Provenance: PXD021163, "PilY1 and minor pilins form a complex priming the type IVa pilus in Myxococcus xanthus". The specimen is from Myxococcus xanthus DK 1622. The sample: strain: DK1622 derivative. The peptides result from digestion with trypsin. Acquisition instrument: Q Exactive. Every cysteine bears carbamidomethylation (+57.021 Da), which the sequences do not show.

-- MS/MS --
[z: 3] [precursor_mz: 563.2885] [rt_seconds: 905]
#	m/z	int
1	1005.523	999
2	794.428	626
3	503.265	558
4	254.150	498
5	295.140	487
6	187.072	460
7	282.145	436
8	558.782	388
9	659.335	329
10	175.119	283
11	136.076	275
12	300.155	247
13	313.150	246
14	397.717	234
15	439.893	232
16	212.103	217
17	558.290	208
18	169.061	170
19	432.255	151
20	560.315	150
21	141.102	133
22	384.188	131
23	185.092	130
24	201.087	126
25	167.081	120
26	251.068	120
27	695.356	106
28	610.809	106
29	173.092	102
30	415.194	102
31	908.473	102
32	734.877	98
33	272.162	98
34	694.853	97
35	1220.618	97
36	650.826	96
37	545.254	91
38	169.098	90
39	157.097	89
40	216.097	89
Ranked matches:
1) EGIAPSQPNPHQSGLR (prob. 99%)
Formula: C71H114N24O24
Precursor mass error: -0.1 ppm
Backbone bonds with an ion: 10 of 15
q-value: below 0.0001
Labelled peaks: 141.10 -> internal-AP-CO, 157.10 -> internal-PS-CO, 167.08 -> internal-PS-H2O, 169.06 -> b2-H2O, 169.10 -> internal-AP, 175.12 -> y1, 185.09 -> internal-PS, 187.07 -> b2, 212.10 -> internal-PN, 216.10 -> internal-SQ, 272.16 -> a3, 282.15 -> b3-H2O, 295.14 -> internal-PSQ-H2O, 300.16 -> b3, 313.15 -> internal-PSQ, 384.19 -> internal-APSQ, 397.72 -> y7^2+, 432.26 -> y4, 503.27 -> y9^2+, 558.29 -> y10-H2O^2+, 558.78 -> y10-NH3^2+, 560.32 -> y5, 610.81 -> y11^2+, 650.83 -> y12-NH3^2+, 659.34 -> y12^2+, 694.85 -> y13^2+, 695.36 -> y13^2+ 13C, 794.43 -> y7, 908.47 -> y8, 1005.52 -> y9, 1220.62 -> y11